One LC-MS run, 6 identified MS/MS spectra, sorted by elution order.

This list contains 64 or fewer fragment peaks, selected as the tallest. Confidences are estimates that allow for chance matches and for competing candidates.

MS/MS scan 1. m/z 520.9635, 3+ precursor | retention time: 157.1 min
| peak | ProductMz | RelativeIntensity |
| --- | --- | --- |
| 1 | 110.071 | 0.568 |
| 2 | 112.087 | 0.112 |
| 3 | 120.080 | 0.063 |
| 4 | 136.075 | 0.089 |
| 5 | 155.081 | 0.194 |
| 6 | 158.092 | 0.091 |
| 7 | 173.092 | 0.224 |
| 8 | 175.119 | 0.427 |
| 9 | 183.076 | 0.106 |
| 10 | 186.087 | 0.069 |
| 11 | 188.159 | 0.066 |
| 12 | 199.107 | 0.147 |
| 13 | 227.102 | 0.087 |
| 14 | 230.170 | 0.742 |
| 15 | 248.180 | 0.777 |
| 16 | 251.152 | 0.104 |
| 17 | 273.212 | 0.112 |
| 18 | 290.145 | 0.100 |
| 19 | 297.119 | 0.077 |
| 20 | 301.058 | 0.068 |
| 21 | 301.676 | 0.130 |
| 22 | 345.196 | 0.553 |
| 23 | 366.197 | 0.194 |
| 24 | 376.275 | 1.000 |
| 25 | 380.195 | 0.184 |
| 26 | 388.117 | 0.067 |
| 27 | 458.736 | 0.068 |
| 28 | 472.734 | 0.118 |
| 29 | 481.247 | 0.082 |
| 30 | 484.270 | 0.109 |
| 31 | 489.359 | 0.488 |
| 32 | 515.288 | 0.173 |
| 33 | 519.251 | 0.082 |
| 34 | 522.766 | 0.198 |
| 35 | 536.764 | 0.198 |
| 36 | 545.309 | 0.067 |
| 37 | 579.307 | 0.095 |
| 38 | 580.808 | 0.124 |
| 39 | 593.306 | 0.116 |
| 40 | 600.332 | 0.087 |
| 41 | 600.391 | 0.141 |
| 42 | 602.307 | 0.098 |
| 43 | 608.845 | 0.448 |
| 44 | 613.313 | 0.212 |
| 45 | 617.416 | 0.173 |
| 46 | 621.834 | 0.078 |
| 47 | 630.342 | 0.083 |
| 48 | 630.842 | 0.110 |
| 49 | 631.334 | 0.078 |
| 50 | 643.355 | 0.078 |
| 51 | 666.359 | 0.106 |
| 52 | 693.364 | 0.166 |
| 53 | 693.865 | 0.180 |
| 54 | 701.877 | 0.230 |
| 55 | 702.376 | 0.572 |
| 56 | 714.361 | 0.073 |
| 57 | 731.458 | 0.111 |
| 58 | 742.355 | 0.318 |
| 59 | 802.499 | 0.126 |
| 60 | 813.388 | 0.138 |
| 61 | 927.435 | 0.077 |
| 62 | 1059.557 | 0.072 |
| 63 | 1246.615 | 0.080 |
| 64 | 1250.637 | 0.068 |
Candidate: [TMT6plex]-N[Deamidated]REEANQLK[TMT6plex]
Reliability: 99%
Mass error: +0.9 ppm; Backbone bonds with an ion: 8 of 8
Fragment matches: imm(R-NH3) 112.087; int. AN-CO 158.092; int. AN 186.087; cleaved tag 230.170; b2 2+ 251.152; b1 345.196; y1 376.275; b4 2+ 380.195; b6 2+ 472.734; b2-NH3 484.270; y2 489.359; parent-NH3 3+ 515.288; b7 2+ 536.764; b8 2+ 593.306; y8-NH3 2+ 600.332; y3-NH3 600.391; y8 2+ 608.845; b3-NH3 613.313; y3 617.416; b3 630.342; y4 731.458; b4-NH3 742.355; y5 802.499; b5-NH3 813.388; b6-NH3 927.435

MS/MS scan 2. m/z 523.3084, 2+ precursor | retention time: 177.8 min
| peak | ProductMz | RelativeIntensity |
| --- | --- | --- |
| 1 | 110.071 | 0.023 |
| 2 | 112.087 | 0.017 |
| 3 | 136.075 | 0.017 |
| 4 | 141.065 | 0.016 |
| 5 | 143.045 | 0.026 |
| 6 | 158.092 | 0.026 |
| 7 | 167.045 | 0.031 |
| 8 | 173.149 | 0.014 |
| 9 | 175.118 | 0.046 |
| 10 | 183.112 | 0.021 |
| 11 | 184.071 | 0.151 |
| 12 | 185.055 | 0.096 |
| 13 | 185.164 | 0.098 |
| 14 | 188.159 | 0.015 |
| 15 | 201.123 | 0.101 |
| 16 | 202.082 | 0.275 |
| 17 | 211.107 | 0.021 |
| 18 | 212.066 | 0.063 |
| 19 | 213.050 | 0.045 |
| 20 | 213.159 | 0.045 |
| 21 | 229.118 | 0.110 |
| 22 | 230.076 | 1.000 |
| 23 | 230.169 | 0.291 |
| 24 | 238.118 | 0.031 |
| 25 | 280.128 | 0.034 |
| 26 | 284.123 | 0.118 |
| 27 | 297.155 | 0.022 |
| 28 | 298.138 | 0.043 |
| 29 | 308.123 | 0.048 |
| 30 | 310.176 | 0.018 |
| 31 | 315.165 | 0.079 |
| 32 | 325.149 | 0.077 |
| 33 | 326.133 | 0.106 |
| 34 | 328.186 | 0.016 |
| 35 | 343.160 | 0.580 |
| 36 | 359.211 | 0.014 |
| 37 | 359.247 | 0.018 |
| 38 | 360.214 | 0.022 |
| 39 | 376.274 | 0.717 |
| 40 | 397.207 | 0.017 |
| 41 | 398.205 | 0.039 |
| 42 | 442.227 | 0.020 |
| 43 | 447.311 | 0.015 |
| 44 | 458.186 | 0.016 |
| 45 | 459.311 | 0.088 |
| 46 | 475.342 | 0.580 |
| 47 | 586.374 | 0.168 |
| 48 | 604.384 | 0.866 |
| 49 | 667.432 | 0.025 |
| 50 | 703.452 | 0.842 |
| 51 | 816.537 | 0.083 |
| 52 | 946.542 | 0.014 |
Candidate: NDIVEVK[TMT6plex]
Reliability: 98%
Mass error: +0.4 ppm; Backbone bonds with an ion: 5 of 6; Protein match: Uncharacterized protein (CHLRE_09g392282v5, A0A2K3DE97)
Fragment matches: int. IV-CO 185.164; int. DI-CO 201.123; a2 202.082; b2-H2O 212.066; b2-NH3 213.050; int. IV 213.159; int. DI 229.118; b2 230.076; cleaved tag 230.169; a3 315.165; b3-H2O 325.149; b3-NH3 326.133; int. DIV 328.186; b3 343.160; y1-NH3 359.247; y1 376.274; b4 442.227; y2 475.342; y3-H2O 586.374; y3 604.384; y4 703.452; y5 816.537

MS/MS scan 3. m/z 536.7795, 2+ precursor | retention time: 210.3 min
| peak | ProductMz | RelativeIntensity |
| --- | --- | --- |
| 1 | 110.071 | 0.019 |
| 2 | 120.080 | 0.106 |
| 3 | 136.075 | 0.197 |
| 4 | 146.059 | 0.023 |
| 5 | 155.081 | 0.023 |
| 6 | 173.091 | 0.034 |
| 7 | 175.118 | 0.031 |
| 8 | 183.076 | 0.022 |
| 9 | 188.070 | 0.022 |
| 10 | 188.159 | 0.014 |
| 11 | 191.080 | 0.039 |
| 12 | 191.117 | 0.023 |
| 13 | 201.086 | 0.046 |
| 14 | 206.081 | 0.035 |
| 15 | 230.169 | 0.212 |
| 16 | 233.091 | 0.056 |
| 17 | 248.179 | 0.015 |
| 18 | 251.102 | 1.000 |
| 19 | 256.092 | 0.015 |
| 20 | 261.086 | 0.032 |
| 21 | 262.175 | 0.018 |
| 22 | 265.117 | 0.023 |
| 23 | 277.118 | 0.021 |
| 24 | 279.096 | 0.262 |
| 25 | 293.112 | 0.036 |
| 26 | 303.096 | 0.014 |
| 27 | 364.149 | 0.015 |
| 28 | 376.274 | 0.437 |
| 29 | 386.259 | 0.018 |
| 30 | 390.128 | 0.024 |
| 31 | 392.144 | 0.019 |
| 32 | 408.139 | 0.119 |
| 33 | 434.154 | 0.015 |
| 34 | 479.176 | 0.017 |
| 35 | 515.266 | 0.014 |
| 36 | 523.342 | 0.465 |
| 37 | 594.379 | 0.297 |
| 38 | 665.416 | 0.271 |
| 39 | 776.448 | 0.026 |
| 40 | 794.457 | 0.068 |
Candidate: DYEAAFK[TMT6plex]
Reliability: 98%
Mass error: +0.4 ppm; Backbone bonds with an ion: 5 of 6
Fragment matches: imm(F) 120.080; imm(Y) 136.075; int. EA-CO 173.091; int. EA-H2O 183.076; int. EA 201.086; cleaved tag 230.169; a2 251.102; b2-H2O 261.086; int. YE-CO 265.117; b2 279.096; int. YE 293.112; int. YEA 364.149; y1 376.274; b3-H2O 390.128; b3 408.139; b4 479.176; y2 523.342; y3 594.379; y4 665.416; y5-H2O 776.448; y5 794.457

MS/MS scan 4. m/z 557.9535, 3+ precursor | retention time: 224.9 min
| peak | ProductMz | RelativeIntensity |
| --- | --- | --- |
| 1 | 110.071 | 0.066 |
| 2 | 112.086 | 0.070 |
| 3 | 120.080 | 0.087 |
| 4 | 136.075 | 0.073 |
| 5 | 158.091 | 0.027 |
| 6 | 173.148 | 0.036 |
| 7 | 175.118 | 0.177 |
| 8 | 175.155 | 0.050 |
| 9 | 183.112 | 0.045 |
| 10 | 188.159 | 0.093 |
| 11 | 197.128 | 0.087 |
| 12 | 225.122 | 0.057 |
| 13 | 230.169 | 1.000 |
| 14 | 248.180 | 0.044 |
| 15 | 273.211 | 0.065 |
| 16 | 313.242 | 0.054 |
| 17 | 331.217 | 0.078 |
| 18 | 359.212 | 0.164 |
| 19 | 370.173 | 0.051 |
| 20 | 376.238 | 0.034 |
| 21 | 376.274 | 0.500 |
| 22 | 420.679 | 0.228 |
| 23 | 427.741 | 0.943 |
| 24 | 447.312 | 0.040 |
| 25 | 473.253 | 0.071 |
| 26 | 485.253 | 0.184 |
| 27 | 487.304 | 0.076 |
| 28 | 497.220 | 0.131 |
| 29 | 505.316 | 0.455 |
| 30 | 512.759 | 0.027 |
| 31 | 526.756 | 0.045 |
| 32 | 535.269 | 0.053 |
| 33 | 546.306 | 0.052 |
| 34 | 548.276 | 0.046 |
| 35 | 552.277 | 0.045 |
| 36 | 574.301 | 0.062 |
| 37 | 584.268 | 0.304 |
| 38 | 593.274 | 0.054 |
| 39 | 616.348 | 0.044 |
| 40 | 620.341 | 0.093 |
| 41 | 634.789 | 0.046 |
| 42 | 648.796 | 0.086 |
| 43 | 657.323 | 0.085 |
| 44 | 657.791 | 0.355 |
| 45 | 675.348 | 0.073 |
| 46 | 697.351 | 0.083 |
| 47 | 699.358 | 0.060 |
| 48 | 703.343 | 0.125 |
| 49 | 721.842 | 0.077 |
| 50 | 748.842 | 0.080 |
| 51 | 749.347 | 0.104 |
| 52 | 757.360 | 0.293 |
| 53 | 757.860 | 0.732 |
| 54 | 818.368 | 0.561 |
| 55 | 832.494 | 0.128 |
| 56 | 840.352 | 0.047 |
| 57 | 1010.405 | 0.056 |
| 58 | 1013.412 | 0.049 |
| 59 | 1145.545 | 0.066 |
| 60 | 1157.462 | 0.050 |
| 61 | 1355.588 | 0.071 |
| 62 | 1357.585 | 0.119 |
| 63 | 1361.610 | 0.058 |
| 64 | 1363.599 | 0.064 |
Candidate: [TMT6plex]-ENTEDVLDEK[TMT6plex], carrying a sodium ion in place of a proton (+21.982 Da) at an undetermined site
Reliability: 90%
Protein match: Dynein gamma chain, flagellar outer arm (ODA2, Q39575)
Fragment matches: cleaved tag 230.169; a1 331.217; b1 359.212; y1 376.274; b2 473.253; y6 2+ 485.253; y2-H2O 487.304; y2 505.316; a3 546.306; parent-NH3 3+ 552.277; b3 574.301; y3 620.341; y9 2+ 657.323; a4 675.348; b4 703.343; y5 832.494; b5 840.352

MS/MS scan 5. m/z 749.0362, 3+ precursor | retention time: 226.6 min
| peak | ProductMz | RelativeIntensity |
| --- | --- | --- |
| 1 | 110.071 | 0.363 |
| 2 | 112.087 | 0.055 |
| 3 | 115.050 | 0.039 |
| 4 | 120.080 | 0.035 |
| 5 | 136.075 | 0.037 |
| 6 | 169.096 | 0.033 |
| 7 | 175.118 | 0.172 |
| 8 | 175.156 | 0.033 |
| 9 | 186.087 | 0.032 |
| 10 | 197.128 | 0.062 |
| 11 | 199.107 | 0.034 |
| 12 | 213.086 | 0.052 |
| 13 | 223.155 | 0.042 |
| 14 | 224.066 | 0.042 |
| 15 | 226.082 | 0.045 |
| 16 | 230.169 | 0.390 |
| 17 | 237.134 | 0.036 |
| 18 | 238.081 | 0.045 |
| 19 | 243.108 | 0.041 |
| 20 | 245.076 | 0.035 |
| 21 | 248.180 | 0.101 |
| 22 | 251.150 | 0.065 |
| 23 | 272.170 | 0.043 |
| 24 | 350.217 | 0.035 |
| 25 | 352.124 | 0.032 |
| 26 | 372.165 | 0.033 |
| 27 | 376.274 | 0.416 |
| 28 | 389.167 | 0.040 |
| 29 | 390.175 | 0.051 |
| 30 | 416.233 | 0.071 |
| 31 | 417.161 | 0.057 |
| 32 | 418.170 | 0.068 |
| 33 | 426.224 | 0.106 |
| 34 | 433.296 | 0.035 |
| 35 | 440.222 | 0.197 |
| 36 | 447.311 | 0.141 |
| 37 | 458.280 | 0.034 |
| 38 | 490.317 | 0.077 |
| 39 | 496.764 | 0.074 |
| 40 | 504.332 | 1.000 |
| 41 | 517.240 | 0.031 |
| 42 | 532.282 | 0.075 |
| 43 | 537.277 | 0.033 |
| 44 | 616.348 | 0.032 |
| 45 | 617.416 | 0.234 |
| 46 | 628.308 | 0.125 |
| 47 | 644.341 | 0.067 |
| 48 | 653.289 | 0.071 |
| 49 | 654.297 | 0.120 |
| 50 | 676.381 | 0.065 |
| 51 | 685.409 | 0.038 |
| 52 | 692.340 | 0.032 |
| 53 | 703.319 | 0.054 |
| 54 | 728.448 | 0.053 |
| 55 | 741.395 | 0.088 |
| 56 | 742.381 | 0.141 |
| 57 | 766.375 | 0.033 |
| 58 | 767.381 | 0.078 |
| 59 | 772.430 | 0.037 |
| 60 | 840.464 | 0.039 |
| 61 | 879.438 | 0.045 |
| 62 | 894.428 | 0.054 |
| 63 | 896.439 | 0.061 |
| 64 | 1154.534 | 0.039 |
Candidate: [TMT6plex]-ADPDLVPDEEEEGEGGK[TMT6plex] with an M+1 precursor
Reliability: 99%
Backbone bonds with an ion: 9 of 16; Protein match: Uncharacterized protein (CHLRE_09g389150v5, A0A2K3DDM6)
Fragment matches: cleaved tag 230.169; y1 376.274; b2 416.233; y2 433.296; y3 490.317; b4 628.308; y10 2+ 654.297; y5 676.381; b5 741.395; b6 840.464

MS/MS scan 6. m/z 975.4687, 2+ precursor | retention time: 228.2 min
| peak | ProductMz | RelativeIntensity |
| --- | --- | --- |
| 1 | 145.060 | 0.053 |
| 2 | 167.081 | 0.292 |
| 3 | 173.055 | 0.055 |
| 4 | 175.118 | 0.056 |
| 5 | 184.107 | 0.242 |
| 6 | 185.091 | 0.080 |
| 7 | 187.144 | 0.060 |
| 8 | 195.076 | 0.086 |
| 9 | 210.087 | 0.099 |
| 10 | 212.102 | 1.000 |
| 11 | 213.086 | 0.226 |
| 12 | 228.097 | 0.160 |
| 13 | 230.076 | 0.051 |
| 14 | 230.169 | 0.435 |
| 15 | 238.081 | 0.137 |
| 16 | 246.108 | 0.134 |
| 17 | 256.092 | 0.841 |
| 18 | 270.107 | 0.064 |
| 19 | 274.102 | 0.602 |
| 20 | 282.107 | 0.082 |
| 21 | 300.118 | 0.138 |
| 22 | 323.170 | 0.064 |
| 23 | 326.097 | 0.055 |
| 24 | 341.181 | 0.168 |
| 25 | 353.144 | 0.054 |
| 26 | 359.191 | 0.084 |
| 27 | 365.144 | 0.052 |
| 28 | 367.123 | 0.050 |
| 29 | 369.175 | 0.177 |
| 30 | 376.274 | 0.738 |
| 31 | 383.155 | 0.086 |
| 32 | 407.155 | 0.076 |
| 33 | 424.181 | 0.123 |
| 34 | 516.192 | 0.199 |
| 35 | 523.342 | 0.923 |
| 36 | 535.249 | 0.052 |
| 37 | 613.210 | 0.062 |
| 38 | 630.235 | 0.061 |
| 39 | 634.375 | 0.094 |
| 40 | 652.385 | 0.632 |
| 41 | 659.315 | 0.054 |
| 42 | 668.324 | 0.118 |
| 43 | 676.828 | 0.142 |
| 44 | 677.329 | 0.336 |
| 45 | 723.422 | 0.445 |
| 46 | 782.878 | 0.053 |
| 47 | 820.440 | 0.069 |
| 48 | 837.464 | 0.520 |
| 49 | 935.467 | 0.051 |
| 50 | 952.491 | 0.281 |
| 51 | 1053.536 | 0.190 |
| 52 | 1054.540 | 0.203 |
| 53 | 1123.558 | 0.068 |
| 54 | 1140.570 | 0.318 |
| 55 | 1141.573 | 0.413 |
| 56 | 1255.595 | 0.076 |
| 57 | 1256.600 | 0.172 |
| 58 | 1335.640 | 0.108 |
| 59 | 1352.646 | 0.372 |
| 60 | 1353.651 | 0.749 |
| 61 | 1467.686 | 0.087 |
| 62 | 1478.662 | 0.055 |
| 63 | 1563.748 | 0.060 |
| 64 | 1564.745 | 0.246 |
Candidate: DGTLPNPDSTDNAEFK[TMT6plex]
Reliability: 99%
Mass error: +0.6 ppm; Backbone bonds with an ion: 13 of 15; Protein match: Adenosylhomocysteinase (CHLRE_03g204250v5, A8IXE0)
Fragment matches: a2 145.060; b2 173.055; int. PN-CO 184.107; int. PD-CO 185.091; int. PN 212.102; int. PD 213.086; int. DN 230.076; cleaved tag 230.169; a3 246.108; b3-H2O 256.092; b3 274.102; int. PDS-H2O 282.107; int. PDS 300.118; b4-H2O 369.175; y1 376.274; int. PNPD 424.181; int. PDSTD 516.192; y2 523.342; int. PDSTDN 630.235; y3-H2O 634.375; y3 652.385; y10 2+ 676.828; b7-H2O 677.329; y4 723.422; y5-NH3 820.440; y5 837.464; y6-NH3 935.467; y6 952.491; y7 1053.536; y7 M+1 1054.540; y8 1140.570; y8 M+1 1141.573; y9 1255.595; y10 1352.646; y12 1563.748

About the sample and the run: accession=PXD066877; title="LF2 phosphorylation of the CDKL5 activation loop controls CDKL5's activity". Material from Chlamydomonas reinhardtii was analysed. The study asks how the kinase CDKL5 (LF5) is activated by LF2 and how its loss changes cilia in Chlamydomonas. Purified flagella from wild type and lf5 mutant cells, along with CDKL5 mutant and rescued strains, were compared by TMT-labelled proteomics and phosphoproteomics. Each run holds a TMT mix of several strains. Sample conditions: method: TMT 6-plex, Q Exactive Plus. The sample was digested using trypsin. Fragmentation type: HCD.